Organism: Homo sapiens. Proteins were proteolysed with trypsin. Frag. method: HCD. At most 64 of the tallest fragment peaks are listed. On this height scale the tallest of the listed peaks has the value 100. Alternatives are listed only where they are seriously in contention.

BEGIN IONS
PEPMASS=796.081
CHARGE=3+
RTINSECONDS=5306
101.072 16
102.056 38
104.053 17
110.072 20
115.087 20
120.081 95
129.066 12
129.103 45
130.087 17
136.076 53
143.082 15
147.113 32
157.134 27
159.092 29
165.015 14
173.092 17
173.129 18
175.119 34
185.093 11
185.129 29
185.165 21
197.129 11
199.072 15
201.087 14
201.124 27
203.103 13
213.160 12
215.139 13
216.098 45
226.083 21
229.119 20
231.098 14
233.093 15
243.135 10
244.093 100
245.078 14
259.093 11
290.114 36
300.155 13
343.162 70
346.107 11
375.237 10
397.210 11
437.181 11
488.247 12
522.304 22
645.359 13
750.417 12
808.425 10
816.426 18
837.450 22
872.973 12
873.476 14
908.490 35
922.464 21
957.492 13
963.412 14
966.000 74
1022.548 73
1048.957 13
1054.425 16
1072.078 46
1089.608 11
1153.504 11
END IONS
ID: NEVIDALNEAIDKREEGIMVK (confidence 0.90)
PTMs: none
Chemical formula: C101H172N28O36S
Protein match: DNA ligase 4 (LIG4, P49917)
Residues: 412-432
Species: Homo sapiens
Neutral mass: 2385.221 Da
Order not shown by the fragments: N1-E2, N8-D12, K13-V20
Marked peaks:
244.093	b2
966.000	y17²⁺
1022.548	y18²⁺
343.162	b3
1072.078	y19²⁺
129.103	y1-H2O
216.098	a2
102.056	imm. E
908.490	y16²⁺
147.113	y1
226.083	b2-H2O
816.426	y14²⁺
104.053	imm. M
130.087	y1-NH3
873.476	y15²⁺ isotope
300.155	IDA internal
957.492	y17-NH3²⁺
872.973	y15²⁺
1089.608	y9